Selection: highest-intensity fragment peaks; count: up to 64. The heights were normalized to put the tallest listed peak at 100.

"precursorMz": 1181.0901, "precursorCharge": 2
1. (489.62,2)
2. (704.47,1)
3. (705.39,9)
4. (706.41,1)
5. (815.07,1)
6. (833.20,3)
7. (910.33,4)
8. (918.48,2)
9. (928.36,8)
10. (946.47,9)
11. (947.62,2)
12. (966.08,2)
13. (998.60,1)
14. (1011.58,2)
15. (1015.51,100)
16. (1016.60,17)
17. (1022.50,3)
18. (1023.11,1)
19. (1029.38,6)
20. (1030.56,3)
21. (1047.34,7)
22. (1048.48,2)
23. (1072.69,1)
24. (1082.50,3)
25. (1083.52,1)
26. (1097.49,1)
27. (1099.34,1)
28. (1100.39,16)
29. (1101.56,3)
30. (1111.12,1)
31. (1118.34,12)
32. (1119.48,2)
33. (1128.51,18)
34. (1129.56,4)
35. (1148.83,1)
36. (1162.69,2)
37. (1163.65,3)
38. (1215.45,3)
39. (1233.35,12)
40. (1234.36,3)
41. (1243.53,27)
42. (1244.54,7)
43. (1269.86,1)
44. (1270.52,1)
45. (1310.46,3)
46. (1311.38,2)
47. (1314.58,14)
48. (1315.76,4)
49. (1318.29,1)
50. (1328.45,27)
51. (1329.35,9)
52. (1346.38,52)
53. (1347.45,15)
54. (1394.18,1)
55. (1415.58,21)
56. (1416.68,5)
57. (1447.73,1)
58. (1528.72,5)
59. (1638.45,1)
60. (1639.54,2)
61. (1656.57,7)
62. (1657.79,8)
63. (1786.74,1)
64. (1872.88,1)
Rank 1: DTTLGSEEITADIPNVSESALAK
Confidence in the match: 99%
Formula: C99H165N25O41; Precursor error: +2.6 ppm; Intensity explained: 89%; Bond coverage: 9 of 22; Observed mass: 2360.166 Da; Residues whose order the peaks leave open: D1-T3, G5-E8, P14-V16, S17-K23
Fragment annotation: 705.39 is y7; 706.41 is y7 iso1; 833.20 is b8; 928.36 is b9-H2O; 946.47 is b9; 947.62 is b9 iso1; 966.08 is y19 2+; 1015.51 is y10; 1016.60 is y10 iso1; 1022.50 is y20 2+; 1029.38 is b10-H2O; 1030.56 is b10-H2O iso1; 1047.34 is b10; 1048.48 is b10 iso1; 1100.39 is b11-H2O; 1101.56 is b11-H2O iso1; 1118.34 is b11; 1119.48 is b11 iso1; 1128.51 is y11; 1129.56 is y11 iso1; 1215.45 is b12-H2O; 1233.35 is b12; 1234.36 is b12 iso1; 1243.53 is y12; 1244.54 is y12 iso1; 1314.58 is y13; 1315.76 is y13 iso1; 1328.45 is b13-H2O; 1329.35 is b13-H2O iso1; 1346.38 is b13; 1347.45 is b13 iso1; 1415.58 is y14; 1416.68 is y14 iso1; 1528.72 is y15; 1656.57 is b16

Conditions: Species in the dataset: Bathymodiolus thermophilus and Bathymodiolus azoricus. The proteins had been digested by trypsin. Fragment masses are of low resolution, good to about 0.5 m/z.